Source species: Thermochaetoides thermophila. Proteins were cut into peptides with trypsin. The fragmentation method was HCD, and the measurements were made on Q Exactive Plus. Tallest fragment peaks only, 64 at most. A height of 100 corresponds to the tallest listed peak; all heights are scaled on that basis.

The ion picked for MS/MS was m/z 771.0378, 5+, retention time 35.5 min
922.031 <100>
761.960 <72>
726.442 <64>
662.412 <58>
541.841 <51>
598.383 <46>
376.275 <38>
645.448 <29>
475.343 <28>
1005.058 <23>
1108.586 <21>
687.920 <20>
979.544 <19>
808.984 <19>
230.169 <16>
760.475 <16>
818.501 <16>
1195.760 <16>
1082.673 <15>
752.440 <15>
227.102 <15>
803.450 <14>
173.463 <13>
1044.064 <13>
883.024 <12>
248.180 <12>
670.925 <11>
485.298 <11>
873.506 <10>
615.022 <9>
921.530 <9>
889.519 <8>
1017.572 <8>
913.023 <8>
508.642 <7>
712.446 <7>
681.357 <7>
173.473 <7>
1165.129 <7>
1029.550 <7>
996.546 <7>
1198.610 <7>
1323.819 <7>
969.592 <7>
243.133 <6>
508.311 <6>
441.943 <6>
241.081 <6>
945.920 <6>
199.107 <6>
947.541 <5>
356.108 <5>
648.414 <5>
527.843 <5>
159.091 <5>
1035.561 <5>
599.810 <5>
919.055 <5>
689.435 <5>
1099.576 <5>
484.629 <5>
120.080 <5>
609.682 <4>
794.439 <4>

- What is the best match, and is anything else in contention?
  - [+229.1629]-LRDIELLIQQAIEEDPELEK[+229.1629]QEDGLVK[+229.1629] (confident, 99%)

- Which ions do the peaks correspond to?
  y12 2+ (922.03); b11 2+ (761.96); b10 2+ (726.44); b9 2+ (662.41); b7 2+ (541.84); b8 2+ (598.38); y1 (376.28); y4 (645.45); y2 (475.34); b15 2+ (1005.06); y15 2+ (1108.59); y8 2+ (687.92); y13 2+ (979.54); y10 2+ (808.98); whole tag (230.17); y5 (760.48); b12 2+ (818.50); b8 (1195.76); b7 (1082.67); y9 2+ (752.44); int PE (227.10); y14 2+ (1044.06); b13 2+ (883.02); b6 2+ (485.30); y11 2+ (873.51); y12 3+ (615.02); y6 (889.52); y7 (1017.57); y12-H2O 2+ (913.02); y16 2+ (1165.13); b15-NH3 2+ (996.55); b9 (1323.82); b6 (969.59); int IE (243.13); int PE-CO (199.11); b14 2+ (947.54); y14-NH3 2+ (1035.56); y15-H2O 2+ (1099.58)

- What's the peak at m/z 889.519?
  Identity of m/z 889.519: y6 - the last 6 residues (EDGLVK), charge 1+.

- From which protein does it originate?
  Putative microtubule binding protein (CTHT_0022150, G0S410, Chaetomium thermophilum), residues 201 to 227.

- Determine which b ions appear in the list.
  b6, b7, b8, b9, b10, b11, b12, b13, b14 and b15.

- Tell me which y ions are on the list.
  y1, y2, y4, y5, y6, y7, y8, y9, y10, y11, y12, y13, y14, y15 and y16.